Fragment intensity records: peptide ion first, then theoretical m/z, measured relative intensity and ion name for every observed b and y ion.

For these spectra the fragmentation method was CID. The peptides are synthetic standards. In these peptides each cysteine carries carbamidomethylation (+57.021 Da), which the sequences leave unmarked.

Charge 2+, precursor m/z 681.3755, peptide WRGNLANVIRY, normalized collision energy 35
664.38	100% (y5)
1019.56	59% (y9)
590.84	46% (b10^2)
911.48	26% (b8)
1024.57	21% (b9)
812.42	20% (b7)
735.41	18% (y6)
343.19	15% (b2)
338.18	11% (y2)
848.50	10% (y7)
698.37	8% (b6)
588.34	8% (y10^2)
962.54	7% (y8)
451.27	7% (y3)
550.33	7% (y4)
627.34	6% (b5)
514.25	6% (b4)
456.25	6% (b8^2)
406.71	3% (b7^2)
1180.67	2% (b10)
512.79	2% (b9^2)
424.75	1% (y7^2)
400.21	1% (b3)
349.69	1% (b6^2)
510.29	1% (y9^2)
368.21	1% (y6^2)
314.17	1% (b5^2)
1175.66	1% (y10)

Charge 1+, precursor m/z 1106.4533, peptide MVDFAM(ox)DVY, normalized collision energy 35
925.38	100% (b8)
826.31	30% (b7)
711.28	13% (b6)
564.25	4% (b5)
543.21	2% (y4)
761.32	2% (y6)
614.25	2% (y5)
493.21	2% (b4)
876.34	2% (y7)
346.14	1% (b3)
975.41	1% (y8)
396.18	1% (y3)

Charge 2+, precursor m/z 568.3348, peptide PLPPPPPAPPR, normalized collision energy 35
463.27	100% (y9^2)
366.21	4% (y7^2)
925.53	2% (y9)
828.47	2% (y8)
731.42	1% (y7)
211.14	1% (b2)
537.31	1% (y5)
519.81	1% (y10^2)
414.74	1% (y8^2)
308.20	1% (b3)
440.26	1% (y4)
317.69	1% (y6^2)
405.25	1% (b4)
369.22	1% (y3)
502.30	1% (b5)
634.37	1% (y6)
767.45	1% (b8)
696.41	1% (b7)
269.16	1% (y5^2)
175.12	1% (y1)
864.50	1% (b9)
272.17	1% (y2)
599.36	1% (b6)
961.55	1% (b10)
1038.61	1% (y10)

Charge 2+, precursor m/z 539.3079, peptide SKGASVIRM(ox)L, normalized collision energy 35
862.48	100% (y8)
734.42	31% (y6)
530.29	28% (b6)
473.76	21% (b9^2)
548.32	19% (y4)
216.12	17% (b5^2)
216.13	17% (b2)
799.48	12% (b8)
435.24	12% (y3)
647.39	10% (y5)
495.79	10% (y9^2)
805.46	9% (y7)
344.19	8% (b4)
643.38	7% (b7)
431.22	4% (b5)
400.24	4% (b8^2)
279.14	2% (y2)
273.16	1% (b3)
431.74	1% (y8^2)
946.51	1% (b9)
990.58	1% (y9)
324.20	1% (y5^2)
322.19	1% (b7^2)
403.23	1% (y7^2)

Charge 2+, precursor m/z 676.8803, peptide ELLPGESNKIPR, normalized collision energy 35
499.27	100% (y9^2)
997.54	34% (y9)
555.82	23% (y10^2)
272.17	6% (y2)
714.43	6% (y6)
243.13	5% (b2)
612.36	5% (y11^2)
1081.59	3% (b10)
900.49	3% (y8)
385.26	3% (y3)
1178.64	3% (b11)
726.37	2% (b7)
450.75	2% (y8^2)
356.22	2% (b3)
627.39	2% (y5)
639.33	1% (b6)
843.47	1% (y7)
1110.63	1% (y10)
589.82	1% (b11^2)
513.35	1% (y4)
968.50	1% (b9)
422.24	1% (y7^2)
541.30	1% (b10^2)
510.29	1% (b5)
453.27	1% (b4)
840.41	1% (b8)
1223.71	1% (y11)

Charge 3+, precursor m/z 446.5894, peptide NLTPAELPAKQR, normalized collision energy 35
555.82	100% (y10^2)
505.29	81% (y9^2)
228.13	17% (b2)
329.18	11% (b3)
356.73	9% (y6^2)
612.36	2% (y11^2)
426.23	1% (b4)
421.25	1% (y7^2)
456.77	1% (y8^2)
300.18	1% (y5^2)
739.40	1% (b7)
626.31	1% (b6)
599.36	1% (y5)
303.18	1% (y2)
431.27	1% (y3)
582.32	1% (b11^2)
502.31	1% (y4)
497.27	1% (b5)
175.12	1% (y1)
712.45	1% (y6)
518.30	1% (b10^2)
216.14	1% (y3^2)
841.49	1% (y7)
912.53	1% (y8)
1009.58	1% (y9)
836.45	1% (b8)
152.09	1% (y2^2)

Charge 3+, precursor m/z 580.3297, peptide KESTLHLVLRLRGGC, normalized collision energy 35
805.94	100% (y14^2)
741.42	79% (y13^2)
562.28	21% (y5)
780.97	19% (b14^2)
697.91	11% (y12^2)
647.38	7% (y11^2)
723.95	7% (b12^2)
179.05	5% (y1)
522.31	5% (y9^2)
590.84	5% (y10^2)
559.31	3% (b5)
465.77	3% (y8^2)
696.37	2% (b6)
511.31	2% (b9^2)
446.22	2% (b4)
405.23	2% (b7^2)
258.14	1% (b2)
449.19	1% (y4)
752.46	1% (b13^2)
454.76	1% (b8^2)
718.38	1% (y6)
589.36	1% (b10^2)
416.23	1% (y7^2)
930.53	1% (y8)
831.46	1% (y7)
293.09	1% (y3)
345.18	1% (b3)
348.69	1% (b6^2)
280.16	1% (b5^2)
236.07	1% (y2)
1043.61	1% (y9)
225.10	1% (y4^2)
1021.60	1% (b9)
908.52	1% (b8)
1290.79	1% (b11)
173.09	1% (b3^2)
1180.67	1% (y10)

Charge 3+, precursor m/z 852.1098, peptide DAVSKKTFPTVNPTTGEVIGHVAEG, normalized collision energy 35
1175.62	100% (b23^2)
1266.63	95% (y13)
794.42	78% (b15^2)
644.85	75% (b12^2)
633.82	58% (y13^2)
967.48	58% (y10)
1174.65	50% (b11)
1288.69	48% (b12)
569.27	46% (y6)
993.53	46% (b19^2)
682.35	43% (y7)
1140.11	43% (b22^2)
781.42	41% (y8)
1380.68	39% (y14)
1068.53	37% (y11)
1135.09	36% (y22^2)
839.43	34% (y17^2)
877.48	32% (b8)
936.99	30% (b18^2)
587.83	29% (b11^2)
1169.58	25% (y12)
887.45	24% (b17^2)
512.25	24% (y5)
743.90	24% (b14^2)
730.41	22% (b7)
822.93	21% (b16^2)
1027.53	20% (y20^2)
690.84	17% (y14^2)
740.38	14% (y15^2)
1022.04	14% (b20^2)
1075.58	14% (b10)
693.37	13% (b13^2)
629.36	11% (b6)
910.46	11% (y9)
912.96	11% (y18^2)
974.53	11% (b9)
286.14	10% (b3)
585.29	10% (y12^2)
538.29	9% (b10^2)
534.77	6% (y11^2)
501.27	6% (b5)
963.48	6% (y19^2)
373.17	6% (b4)
1184.63	6% (y23^2)
375.19	5% (y4)
1479.74	5% (y15)
484.25	4% (y10^2)
276.12	3% (y3)
285.14	2% (y6^2)
1385.74	2% (b13)
1580.79	2% (y16)
1587.84	2% (b15)
315.18	2% (b6^2)
1486.79	2% (b14)
391.21	1% (y8^2)
439.24	1% (b8^2)
1677.84	1% (y17)
251.14	1% (b5^2)

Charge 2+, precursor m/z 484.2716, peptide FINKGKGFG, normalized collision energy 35
707.38	100% (y7)
233.13	69% (y5^2)
354.20	41% (y7^2)
465.25	38% (y5)
261.16	22% (b2)
410.74	19% (y8^2)
446.76	19% (b8^2)
593.34	18% (y6)
688.41	12% (b6)
375.20	10% (b3)
745.44	7% (b7)
223.11	4% (y2)
503.30	3% (b4)
820.47	3% (y8)
280.13	3% (y3)
408.22	2% (y4)
344.71	2% (b6^2)
373.22	2% (b7^2)
560.32	2% (b5)
297.17	1% (y6^2)
892.50	1% (b8)

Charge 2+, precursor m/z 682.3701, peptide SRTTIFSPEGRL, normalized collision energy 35
1019.52	100% (b9)
1019.55	100% (y9)
616.82	64% (b11^2)
345.19	56% (b3)
345.22	56% (y3)
805.42	45% (y7)
793.42	30% (b7)
658.35	27% (y6)
1120.60	25% (y10)
571.32	19% (y5)
706.39	18% (b6)
918.50	12% (y8)
559.32	11% (b5)
1076.54	8% (b10)
244.14	6% (b2)
638.85	5% (y11^2)
510.26	4% (b9^2)
510.28	4% (y9^2)
446.24	3% (b4)
474.27	2% (y4)
890.47	1% (b8)
538.77	1% (b10^2)
445.74	1% (b8^2)
288.20	1% (y2)
397.21	1% (b7^2)
403.21	1% (y7^2)
1232.64	1% (b11)
1276.70	1% (y11)

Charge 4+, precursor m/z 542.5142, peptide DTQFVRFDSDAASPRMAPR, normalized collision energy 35
608.95	100% (b16^3)
650.99	28% (y17^3)
526.26	10% (y14^3)
579.79	8% (y11^2)
710.84	7% (y13^2)
505.24	4% (b8^2)
492.21	4% (b4)
217.08	3% (b2)
677.31	3% (b12^2)
637.30	3% (y12^2)
591.28	2% (b5)
474.23	2% (y13^3)
474.25	2% (y4)
374.19	2% (b6^2)
345.14	2% (b3)
606.27	2% (b10^2)
407.72	2% (y7^2)
664.98	1% (b18^3)
386.86	1% (y11^3)
641.79	1% (b11^2)
747.38	1% (b6)
447.73	1% (b7^2)
536.27	1% (y10^2)
548.76	1% (b9^2)
632.63	1% (b17^3)
630.35	1% (y5)
357.85	1% (y10^3)
272.15	1% (y7^3)
272.17	1% (y2)
175.12	1% (y1)
814.44	1% (y7)
364.21	1% (y6^2)
172.11	1% (y3^2)
425.20	1% (y12^3)
237.63	1% (y4^2)
1009.47	1% (b8)
1096.51	1% (b9)
343.21	1% (y3)
565.27	1% (b15^3)
894.45	1% (b7)
838.42	1% (y15^2)
243.14	1% (y6^3)
847.40	1% (b15^2)
769.35	1% (b14^2)
885.47	1% (y8)
956.51	1% (y9)
948.44	1% (b17^2)
1282.57	1% (b11)

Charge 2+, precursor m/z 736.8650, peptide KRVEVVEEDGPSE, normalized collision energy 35
1084.56	100% (b9)
711.45	48% (b6)
840.49	42% (b7)
663.34	42% (b12^2)
969.54	37% (b8)
1141.58	32% (b10)
389.17	31% (y4)
612.38	25% (b5)
332.15	16% (y3)
513.31	13% (b4)
633.24	12% (y6)
762.28	12% (y7)
861.35	11% (y8)
504.19	11% (y5)
619.82	10% (b11^2)
672.82	9% (y12^2)
542.79	5% (b9^2)
960.42	4% (y9)
1344.63	4% (y12)
235.09	3% (y2)
285.20	2% (b2)
571.30	2% (b10^2)
356.23	2% (b6^2)
384.27	2% (b3)
1188.53	2% (y11)
485.27	1% (b8^2)
1089.46	1% (y10)
1325.67	1% (b12)
420.75	1% (b7^2)
1238.64	1% (b11)

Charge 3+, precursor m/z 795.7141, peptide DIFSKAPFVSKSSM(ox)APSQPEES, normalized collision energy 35
962.98	100% (b18^2)
461.19	21% (y4)
771.39	13% (b14^2)
773.33	11% (y7)
806.91	7% (b15^2)
1076.03	6% (b20^2)
844.37	5% (y8)
1005.48	5% (y19^2)
1005.54	5% (b9)
898.95	3% (b17^2)
662.35	3% (b6)
1079.01	2% (y20^2)
690.80	2% (y13^2)
759.40	2% (b7)
855.43	1% (b16^2)
740.34	1% (y14^2)
1011.50	1% (b19^2)
589.25	1% (y5)
591.31	1% (b5)
1165.47	1% (y11)
1092.57	1% (b10)
1140.55	1% (b21^2)
463.22	1% (b4)
906.47	1% (b8)
697.87	1% (b13^2)
991.40	1% (y9)
862.40	1% (y16^2)
897.91	1% (y17^2)
654.35	1% (b12^2)
676.28	1% (y6)
647.28	1% (y12^2)
1078.44	1% (y10)
961.96	1% (y18^2)
503.27	1% (b9^2)
376.19	1% (b3)
364.14	1% (y3)
546.79	1% (b10^2)
235.09	1% (y2)
1135.55	1% (y21^2)
1293.56	1% (y12)
1220.67	1% (b11)
229.12	1% (b2)
380.21	1% (b7^2)
296.16	1% (b5^2)
1380.59	1% (y13)
1307.70	1% (b12)
1796.89	1% (b17)
1541.77	1% (b14)
1479.66	1% (y14)
1612.80	1% (b15)

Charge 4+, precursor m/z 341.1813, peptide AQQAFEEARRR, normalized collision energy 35
408.73	100% (y6^2)
388.21	64% (y9^3)
399.20	26% (b4)
482.26	26% (y7^2)
200.10	25% (b2)
430.89	16% (y10^3)
279.68	14% (y4^2)
321.84	13% (y7^3)
328.16	13% (b3)
345.52	10% (y8^3)
517.78	9% (y8^2)
186.79	9% (y4^3)
344.20	8% (y5^2)
229.81	7% (y5^3)
272.82	6% (y6^3)
166.11	6% (y2^2)
175.12	3% (y1)
546.27	2% (b5)
396.54	1% (b10^3)
487.32	1% (y3)
675.31	1% (b6)
331.22	1% (y2)
244.16	1% (y3^2)
163.11	1% (y3^3)
581.81	1% (y9^2)
804.35	1% (b7)
594.30	1% (b10^2)
111.08	1% (y2^3)
558.36	1% (y4)